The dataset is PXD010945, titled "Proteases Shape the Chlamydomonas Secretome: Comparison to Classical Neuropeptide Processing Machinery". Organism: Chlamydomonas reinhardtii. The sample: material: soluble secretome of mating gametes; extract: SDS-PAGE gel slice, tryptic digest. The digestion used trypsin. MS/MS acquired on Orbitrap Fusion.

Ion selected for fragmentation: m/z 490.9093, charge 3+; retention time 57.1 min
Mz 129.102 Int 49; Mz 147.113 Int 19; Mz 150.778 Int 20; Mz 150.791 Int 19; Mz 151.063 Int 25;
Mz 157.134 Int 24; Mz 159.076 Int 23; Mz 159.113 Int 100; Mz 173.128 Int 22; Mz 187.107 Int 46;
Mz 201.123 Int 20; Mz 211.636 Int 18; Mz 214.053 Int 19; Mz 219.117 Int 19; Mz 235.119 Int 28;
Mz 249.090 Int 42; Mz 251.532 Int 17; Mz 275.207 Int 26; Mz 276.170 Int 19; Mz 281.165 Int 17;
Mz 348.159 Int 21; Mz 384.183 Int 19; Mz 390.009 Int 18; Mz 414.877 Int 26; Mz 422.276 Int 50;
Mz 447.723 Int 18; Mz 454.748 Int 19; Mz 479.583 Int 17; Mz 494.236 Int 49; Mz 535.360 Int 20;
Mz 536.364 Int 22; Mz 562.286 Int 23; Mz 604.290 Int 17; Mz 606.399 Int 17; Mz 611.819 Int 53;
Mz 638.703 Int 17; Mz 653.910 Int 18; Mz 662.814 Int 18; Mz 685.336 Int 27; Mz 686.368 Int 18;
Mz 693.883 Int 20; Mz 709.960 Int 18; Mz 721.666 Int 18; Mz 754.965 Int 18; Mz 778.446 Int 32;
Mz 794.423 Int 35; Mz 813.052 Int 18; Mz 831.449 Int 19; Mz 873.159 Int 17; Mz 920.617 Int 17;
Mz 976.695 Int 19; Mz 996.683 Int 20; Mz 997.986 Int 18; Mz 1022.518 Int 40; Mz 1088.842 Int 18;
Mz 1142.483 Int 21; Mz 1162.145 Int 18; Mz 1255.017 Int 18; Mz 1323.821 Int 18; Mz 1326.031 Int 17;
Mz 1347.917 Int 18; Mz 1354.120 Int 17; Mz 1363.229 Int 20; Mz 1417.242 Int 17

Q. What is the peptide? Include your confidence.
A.
1. TM[Oxidation]VTDEGDAIFKK	99%

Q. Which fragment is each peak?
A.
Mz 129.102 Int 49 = y1-H2O; Mz 147.113 Int 19 = y1; Mz 150.778 Int 20 = ?; Mz 150.791 Int 19 = ?; Mz 151.063 Int 25 = ?;
Mz 157.134 Int 24 = ?; Mz 159.076 Int 23 = ?; Mz 159.113 Int 100 = ?; Mz 173.128 Int 22 = ?; Mz 187.107 Int 46 = ?;
Mz 201.123 Int 20 = ?; Mz 211.636 Int 18 = ?; Mz 214.053 Int 19 = ?; Mz 219.117 Int 19 = ?; Mz 235.119 Int 28 = ?;
Mz 249.090 Int 42 = b2; Mz 251.532 Int 17 = ?; Mz 275.207 Int 26 = y2; Mz 276.170 Int 19 = ?; Mz 281.165 Int 17 = ?;
Mz 348.159 Int 21 = b3; Mz 384.183 Int 19 = ?; Mz 390.009 Int 18 = ?; Mz 414.877 Int 26 = ?; Mz 422.276 Int 50 = y3;
Mz 447.723 Int 18 = ?; Mz 454.748 Int 19 = ?; Mz 479.583 Int 17 = ?; Mz 494.236 Int 49 = ?; Mz 535.360 Int 20 = y4;
Mz 536.364 Int 22 = ?; Mz 562.286 Int 23 = y10++; Mz 604.290 Int 17 = ?; Mz 606.399 Int 17 = y5; Mz 611.819 Int 53 = y11++;
Mz 638.703 Int 17 = ?; Mz 653.910 Int 18 = ?; Mz 662.814 Int 18 = b12++; Mz 685.336 Int 27 = y12++; Mz 686.368 Int 18 = ?;
Mz 693.883 Int 20 = ?; Mz 709.960 Int 18 = ?; Mz 721.666 Int 18 = ?; Mz 754.965 Int 18 = ?; Mz 778.446 Int 32 = y7;
Mz 794.423 Int 35 = ?; Mz 813.052 Int 18 = ?; Mz 831.449 Int 19 = ?; Mz 873.159 Int 17 = ?; Mz 920.617 Int 17 = ?;
Mz 976.695 Int 19 = ?; Mz 996.683 Int 20 = ?; Mz 997.986 Int 18 = ?; Mz 1022.518 Int 40 = y9; Mz 1088.842 Int 18 = ?;
Mz 1142.483 Int 21 = ?; Mz 1162.145 Int 18 = ?; Mz 1255.017 Int 18 = ?; Mz 1323.821 Int 18 = ?; Mz 1326.031 Int 17 = ?;
Mz 1347.917 Int 18 = ?; Mz 1354.120 Int 17 = ?; Mz 1363.229 Int 20 = ?; Mz 1417.242 Int 17 = ?

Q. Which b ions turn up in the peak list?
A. b2, b3 and b12.

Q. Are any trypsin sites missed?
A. The missed-cleavage count is 1, with no cut after K12.

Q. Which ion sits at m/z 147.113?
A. m/z 147.113 is labelled y1, which refers to the last residue (K), charge 1+.